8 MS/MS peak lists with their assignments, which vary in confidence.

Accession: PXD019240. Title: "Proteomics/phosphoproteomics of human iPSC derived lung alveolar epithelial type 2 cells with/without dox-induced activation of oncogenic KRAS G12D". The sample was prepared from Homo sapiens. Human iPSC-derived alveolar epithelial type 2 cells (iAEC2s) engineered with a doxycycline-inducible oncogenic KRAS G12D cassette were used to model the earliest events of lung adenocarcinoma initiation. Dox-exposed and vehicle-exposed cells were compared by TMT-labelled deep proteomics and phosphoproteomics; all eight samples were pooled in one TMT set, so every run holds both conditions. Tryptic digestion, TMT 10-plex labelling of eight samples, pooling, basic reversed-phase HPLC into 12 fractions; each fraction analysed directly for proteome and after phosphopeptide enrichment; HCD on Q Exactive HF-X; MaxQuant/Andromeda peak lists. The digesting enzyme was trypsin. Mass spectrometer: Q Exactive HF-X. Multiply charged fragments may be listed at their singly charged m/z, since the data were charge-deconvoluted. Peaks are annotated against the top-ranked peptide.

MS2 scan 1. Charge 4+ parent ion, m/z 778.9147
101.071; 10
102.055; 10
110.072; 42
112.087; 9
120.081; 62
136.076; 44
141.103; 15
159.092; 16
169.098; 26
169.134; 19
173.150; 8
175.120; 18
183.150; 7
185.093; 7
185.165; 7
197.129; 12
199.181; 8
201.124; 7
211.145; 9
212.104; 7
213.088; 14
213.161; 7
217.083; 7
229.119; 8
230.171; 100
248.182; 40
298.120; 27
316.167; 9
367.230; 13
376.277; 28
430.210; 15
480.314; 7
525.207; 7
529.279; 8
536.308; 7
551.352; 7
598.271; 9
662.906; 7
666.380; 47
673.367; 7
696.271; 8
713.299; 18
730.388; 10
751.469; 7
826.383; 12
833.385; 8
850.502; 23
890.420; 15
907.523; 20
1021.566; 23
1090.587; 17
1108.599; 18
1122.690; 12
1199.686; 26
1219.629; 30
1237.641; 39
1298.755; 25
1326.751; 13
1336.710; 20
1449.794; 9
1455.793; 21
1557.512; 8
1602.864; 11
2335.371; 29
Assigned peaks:
713.299,y8
826.383,y9 +I
367.230,b1 +[+229.1629]-H
480.314,b2 +I
551.352,b3 +A
666.380,b4 +D
850.502,b6 +LA
907.523,b7 +G
1021.566,b8 +N
1108.599,b9 +S
1237.641,b10 +E
1336.710,b11 +V
1449.794,b12 +I
525.207,y6-NH3
696.271,y8-NH3
1090.587,b9-H2O
1219.629,b10-H2O
316.167,int. PAF
430.210,int. PAFN
529.279,int. PAFNV
102.055,immonium E
110.072,immonium H
120.081,immonium F
230.171,whole tag
First choice: [+229.1629]-HIADLAGNSEVILPVPAFNVINGGSHAGN, 0.90
Explained intensity: 50%
Termini: one end was not made by the enzyme

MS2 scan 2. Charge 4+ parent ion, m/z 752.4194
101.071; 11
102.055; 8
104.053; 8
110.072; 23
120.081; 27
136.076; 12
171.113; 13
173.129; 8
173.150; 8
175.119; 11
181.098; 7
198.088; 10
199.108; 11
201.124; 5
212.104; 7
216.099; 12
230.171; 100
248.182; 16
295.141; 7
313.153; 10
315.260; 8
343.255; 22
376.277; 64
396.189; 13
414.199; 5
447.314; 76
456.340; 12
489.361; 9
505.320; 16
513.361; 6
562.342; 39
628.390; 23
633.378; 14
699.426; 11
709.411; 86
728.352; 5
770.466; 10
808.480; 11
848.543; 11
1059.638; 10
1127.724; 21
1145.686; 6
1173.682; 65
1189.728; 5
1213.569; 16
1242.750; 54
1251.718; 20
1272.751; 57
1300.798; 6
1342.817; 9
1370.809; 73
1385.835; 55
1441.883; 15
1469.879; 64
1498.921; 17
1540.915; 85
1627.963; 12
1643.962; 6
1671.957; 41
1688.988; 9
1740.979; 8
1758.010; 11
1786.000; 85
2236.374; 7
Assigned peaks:
376.277,y1 +K[+229.1629]
447.314,y2 +A
562.342,y3 +D
709.411,y4 +F
808.480,y5 +V
343.255,b1 +[+229.1629]-L
456.340,b2 +I
513.361,b3 +G
628.390,b4 +D
699.426,b5 +A
770.466,b6 +A
1127.724,b7 +K[+229.1629]
1242.750,b8 +N[+0.9840]
1370.809,b9 +Q
1469.879,b10 +V
1540.915,b11 +A
1671.957,b12 +M
1786.000,b13 +N
315.260,a1
1342.817,a9
1441.883,a10
1643.962,a12
1758.010,a13
171.113,int. IG
173.129,int. TV-CO
181.098,int. PT-H2O
198.088,int. TN-H2O
199.108,int. PT
201.124,int. TV
212.104,int. NP
216.099,int. TN
295.141,int. NPT-H2O
313.153,int. NPT
414.199,int. N[+0.9840]QVA
101.071,immonium Q
104.053,immonium M
120.081,immonium F
230.171,whole tag
First choice: [+229.1629]-LIGDAAK[+229.1629]N[+0.9840]QVAMNPTNTVFDAK[+229.1629], 0.98
Explained intensity: 71%

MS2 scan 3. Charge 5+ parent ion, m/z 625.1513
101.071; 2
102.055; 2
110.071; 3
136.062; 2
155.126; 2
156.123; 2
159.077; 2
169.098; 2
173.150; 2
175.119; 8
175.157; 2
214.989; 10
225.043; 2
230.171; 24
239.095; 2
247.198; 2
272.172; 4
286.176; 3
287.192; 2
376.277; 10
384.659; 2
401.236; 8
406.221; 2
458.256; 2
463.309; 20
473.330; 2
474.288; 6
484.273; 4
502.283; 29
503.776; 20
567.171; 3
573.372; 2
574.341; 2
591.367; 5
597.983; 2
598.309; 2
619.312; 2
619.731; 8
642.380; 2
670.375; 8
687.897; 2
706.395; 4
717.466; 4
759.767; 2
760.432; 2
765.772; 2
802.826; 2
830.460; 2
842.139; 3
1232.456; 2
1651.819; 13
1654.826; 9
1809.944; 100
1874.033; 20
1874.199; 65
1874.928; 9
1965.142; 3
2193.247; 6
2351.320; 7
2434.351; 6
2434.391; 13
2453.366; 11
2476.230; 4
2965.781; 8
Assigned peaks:
376.277,y1 +K[+229.1629]
463.309,y2 +S
591.367,y3 +Q
706.395,y4 +N[+0.9840]
2193.247,y14
2351.320,y16 +GT
287.192,b1 +[+229.1629]-G
401.236,b2 +N
502.283,b3 +T
670.375,b5 +PA
574.341,y3-NH3
2434.351,y17-H2O
484.273,b3-H2O
474.288,a3
642.380,a5
101.071,immonium Q
102.055,immonium E
230.171,whole tag
First choice: [+229.1629]-GNTPATGTTQGK[+229.1629]K[+229.1629]AEGTQN[+0.9840]QSK[+229.1629], 0.90
Explained intensity: 28%

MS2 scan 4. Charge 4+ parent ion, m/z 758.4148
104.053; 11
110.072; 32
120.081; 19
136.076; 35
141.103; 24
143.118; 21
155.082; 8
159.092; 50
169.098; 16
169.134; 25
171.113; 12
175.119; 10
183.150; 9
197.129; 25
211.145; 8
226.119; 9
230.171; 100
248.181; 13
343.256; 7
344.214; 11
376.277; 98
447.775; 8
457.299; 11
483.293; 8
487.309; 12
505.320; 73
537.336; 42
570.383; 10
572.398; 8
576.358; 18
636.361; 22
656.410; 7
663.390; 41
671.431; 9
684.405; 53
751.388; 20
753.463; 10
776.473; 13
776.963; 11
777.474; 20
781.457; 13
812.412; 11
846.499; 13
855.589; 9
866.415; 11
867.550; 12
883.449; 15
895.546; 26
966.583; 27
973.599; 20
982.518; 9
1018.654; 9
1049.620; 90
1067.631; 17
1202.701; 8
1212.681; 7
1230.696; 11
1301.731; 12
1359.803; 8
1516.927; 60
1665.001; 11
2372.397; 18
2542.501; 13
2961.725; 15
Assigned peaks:
376.277,y1 +K[+229.1629]
505.320,y2 +E
636.361,y3 +M
751.388,y4 +D
866.415,y5 +D
171.113,b2 +GI
855.589,b6
1018.654,b7 +Y
1665.001,b13
487.309,y2-H2O
143.118,a2
572.398,int. TLK[+229.1629]
104.053,immonium M
110.072,immonium H
136.076,immonium Y
159.092,immonium W
230.171,whole tag
First choice: GILTLK[+229.1629]YPIEHGIVTNWDDMEK[+229.1629], 0.90
Explained intensity: 39%

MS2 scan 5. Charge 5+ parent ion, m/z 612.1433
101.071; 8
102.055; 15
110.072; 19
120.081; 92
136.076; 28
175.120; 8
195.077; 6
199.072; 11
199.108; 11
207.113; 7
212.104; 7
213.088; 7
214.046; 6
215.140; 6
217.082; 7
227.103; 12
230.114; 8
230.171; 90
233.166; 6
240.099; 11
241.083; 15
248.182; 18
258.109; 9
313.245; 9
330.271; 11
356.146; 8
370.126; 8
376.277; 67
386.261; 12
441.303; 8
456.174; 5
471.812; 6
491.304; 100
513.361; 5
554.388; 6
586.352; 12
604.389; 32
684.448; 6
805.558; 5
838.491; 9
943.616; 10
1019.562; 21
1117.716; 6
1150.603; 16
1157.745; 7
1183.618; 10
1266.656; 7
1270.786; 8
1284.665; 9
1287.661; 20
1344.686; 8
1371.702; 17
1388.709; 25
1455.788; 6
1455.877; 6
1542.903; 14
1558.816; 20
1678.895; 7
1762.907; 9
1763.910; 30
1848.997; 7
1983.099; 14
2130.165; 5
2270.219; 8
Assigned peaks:
376.277,y1 +K[+229.1629]
491.304,y2 +D
604.389,y3 +I
838.491,y5 +SF
258.109,b2 +QE
240.099,b2-H2O
241.083,b2-NH3
370.126,b3-NH3
456.174,b4-H2O
1183.618,b8-H2O
1284.665,b9-H2O
1983.099,b13-H2O
2130.165,b14-H2O
101.071,a1
230.114,a2
199.072,int. ES-H2O
215.140,int. TL
217.082,int. ES
586.352,int. NNK[+229.1629]
102.055,immonium E
120.081,immonium F
230.171,whole tag
First choice: QEESEQIK[+229.1629]TLNNK[+229.1629]FASFIDK[+229.1629], 0.90
Explained intensity: 54%

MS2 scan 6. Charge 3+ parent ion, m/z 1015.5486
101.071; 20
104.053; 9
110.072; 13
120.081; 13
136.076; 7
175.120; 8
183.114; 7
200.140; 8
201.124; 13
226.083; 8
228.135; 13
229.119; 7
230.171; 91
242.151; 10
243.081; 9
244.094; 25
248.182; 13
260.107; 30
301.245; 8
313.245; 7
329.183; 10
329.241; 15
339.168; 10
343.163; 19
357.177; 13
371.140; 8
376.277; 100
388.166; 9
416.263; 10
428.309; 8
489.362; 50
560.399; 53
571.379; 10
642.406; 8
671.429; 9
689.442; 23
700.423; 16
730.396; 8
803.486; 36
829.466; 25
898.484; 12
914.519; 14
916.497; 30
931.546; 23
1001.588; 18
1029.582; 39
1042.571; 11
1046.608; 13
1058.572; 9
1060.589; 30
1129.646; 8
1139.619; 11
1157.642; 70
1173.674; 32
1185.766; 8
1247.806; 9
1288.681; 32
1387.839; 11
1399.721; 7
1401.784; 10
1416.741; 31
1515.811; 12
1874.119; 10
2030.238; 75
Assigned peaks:
376.277,y1 +K[+229.1629]
489.362,y2 +L
560.399,y3 +A
689.442,y4 +E
803.486,y5 +N
931.546,y6 +Q
1060.589,y7 +E
1173.674,y8 +L
1401.784,y10 +DI
571.379,b3 +VNK[+229.1629]
700.423,b4 +E
829.466,b5 +E
916.497,b6 +S
1029.582,b7 +L
1157.642,b8 +Q
1288.681,b9 +M
1416.741,b10 +Q
1515.811,b11 +V
671.429,y4-H2O
914.519,y6-NH3
1042.571,y7-H2O
898.484,b6-H2O
1399.721,b10-NH3
1001.588,a7
1129.646,a8
183.114,int. SL-H2O
200.140,int. QV-CO
201.124,int. SL
228.135,int. QV
229.119,int. DI
242.151,int. LQ
244.094,int. QD
260.107,int. QM
329.183,int. SLQ
343.163,int. VQD
357.177,int. QDI
388.166,int. QMQ
730.396,int. NK[+229.1629]EE
101.071,immonium Q
104.053,immonium M
230.171,whole tag
First choice: VNK[+229.1629]EESLQMQVQDILEQNEALK[+229.1629], 0.99
Explained intensity: 77%

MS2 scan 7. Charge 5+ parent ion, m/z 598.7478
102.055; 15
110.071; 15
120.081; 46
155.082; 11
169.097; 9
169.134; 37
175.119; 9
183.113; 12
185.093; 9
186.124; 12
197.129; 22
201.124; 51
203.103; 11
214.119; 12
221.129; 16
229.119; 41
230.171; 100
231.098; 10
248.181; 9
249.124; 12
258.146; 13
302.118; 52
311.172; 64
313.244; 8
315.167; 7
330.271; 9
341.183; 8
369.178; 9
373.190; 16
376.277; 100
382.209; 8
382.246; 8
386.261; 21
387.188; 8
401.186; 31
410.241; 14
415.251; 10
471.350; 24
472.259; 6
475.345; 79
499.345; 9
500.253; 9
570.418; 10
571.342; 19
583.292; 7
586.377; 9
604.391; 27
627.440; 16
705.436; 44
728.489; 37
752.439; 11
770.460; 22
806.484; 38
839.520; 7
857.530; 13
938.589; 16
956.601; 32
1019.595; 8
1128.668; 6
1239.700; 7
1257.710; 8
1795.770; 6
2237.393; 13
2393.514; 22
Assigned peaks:
376.277,y1 +K[+229.1629]
475.345,y2 +V
604.391,y3 +E
705.436,y4 +T
806.484,y5 +T
1019.595,y7 +NV
229.119,b2 +VE
387.188,b4 +TG
956.601,b7 +VLK[+229.1629]
1257.710,b10 +P[+15.9949]GM
586.377,y3-H2O
369.178,b4-H2O
938.589,b7-H2O
1239.700,b10-H2O
201.124,a2
258.146,int. TGV
302.118,int. P[+15.9949]GM
311.172,int. PVN
315.167,int. NVT
382.209,int. APVN
401.186,int. P[+15.9949]GMV
410.241,int. PVNV
500.253,int. P[+15.9949]GMVV
570.418,int. VLK[+229.1629]
627.440,int. GVLK[+229.1629]
102.055,immonium E
120.081,immonium F
230.171,whole tag
First choice: VETGVLK[+229.1629]P[+15.9949]GMVVTFAPVNVTTEVK[+229.1629], 0.65; else VETGVLK[+229.1629]PGM[+15.9949]VVTFAPVNVTTEVK[+229.1629], 0.20
Localization is not certain.

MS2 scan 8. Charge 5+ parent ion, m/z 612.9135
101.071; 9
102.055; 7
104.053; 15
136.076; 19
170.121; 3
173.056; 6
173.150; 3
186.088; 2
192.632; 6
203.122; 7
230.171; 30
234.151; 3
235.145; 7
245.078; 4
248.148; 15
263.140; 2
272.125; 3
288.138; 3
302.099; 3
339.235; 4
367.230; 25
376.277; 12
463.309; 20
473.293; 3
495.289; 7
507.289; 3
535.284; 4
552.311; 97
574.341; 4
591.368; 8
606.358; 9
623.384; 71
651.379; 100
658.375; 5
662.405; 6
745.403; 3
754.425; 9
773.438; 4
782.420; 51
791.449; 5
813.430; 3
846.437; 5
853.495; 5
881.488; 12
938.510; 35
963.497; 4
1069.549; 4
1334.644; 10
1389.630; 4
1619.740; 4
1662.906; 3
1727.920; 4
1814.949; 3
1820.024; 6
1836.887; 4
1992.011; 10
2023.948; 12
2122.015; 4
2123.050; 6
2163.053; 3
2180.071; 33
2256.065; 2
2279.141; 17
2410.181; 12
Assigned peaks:
376.277,y1 +K[+229.1629]
463.309,y2 +S
591.368,y3 +Q
662.405,y4 +A
791.449,y5 +E
1334.644,y10
1992.011,y14
2123.050,y15 +M
2180.071,y16 +G
2279.141,y17 +V
2410.181,y18 +M
367.230,b1 +[+229.1629]-H
495.289,b2 +Q
248.148,b2(2+)
552.311,b3 +G
651.379,b4 +V
782.420,b5 +M
881.488,b6 +V
938.510,b7 +G
1069.549,b8 +M
535.284,b8(2+)
574.341,y3-NH3
773.438,y5-H2O
2163.053,y16-NH3
339.235,a1
623.384,a4
754.425,a5
853.495,a6
186.088,int. QG
235.145,int. YV-CO
263.140,int. YV
288.138,int. GVM
473.293,int. K[+229.1629]D
658.375,int. GQK[+229.1629]D
101.071,immonium Q
102.055,immonium E
104.053,immonium M
136.076,immonium Y
230.171,whole tag
First choice: [+229.1629]-HQGVMVGMGQK[+229.1629]DSYVGDEAQSK[+229.1629], carrying a sodium ion in place of a proton (+21.982 Da) at an undetermined site, 0.90